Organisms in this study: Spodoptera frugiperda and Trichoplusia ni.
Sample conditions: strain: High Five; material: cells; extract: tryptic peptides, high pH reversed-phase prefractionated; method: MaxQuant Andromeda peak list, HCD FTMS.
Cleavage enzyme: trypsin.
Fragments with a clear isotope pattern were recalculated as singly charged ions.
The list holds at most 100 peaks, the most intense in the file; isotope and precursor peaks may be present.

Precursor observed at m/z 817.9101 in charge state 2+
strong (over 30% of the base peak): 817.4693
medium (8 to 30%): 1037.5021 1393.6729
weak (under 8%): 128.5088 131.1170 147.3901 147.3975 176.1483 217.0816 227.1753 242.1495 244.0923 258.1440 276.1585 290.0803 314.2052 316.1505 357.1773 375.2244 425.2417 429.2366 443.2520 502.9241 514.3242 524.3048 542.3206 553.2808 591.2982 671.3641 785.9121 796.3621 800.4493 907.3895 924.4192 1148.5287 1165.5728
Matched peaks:
553.28 y4
796.36 y6 +QD
924.42 y7 +Q
1037.50 y8 +L
1165.57 y9 +Q
1393.67 y11 +DL
242.15 b2 +LQ
357.18 b3 +D
907.39 y7-NH3
1148.53 y9-NH3
244.09 internal-QD
Match: LQDLQLQQDNYTR (confidence 99%)
Modified residues: none
Precursor mass error: -0.2 ppm
Share of listed intensity explained: 25%
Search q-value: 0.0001
Species: Trichoplusia ni
Neutral mass: 1633.806 Da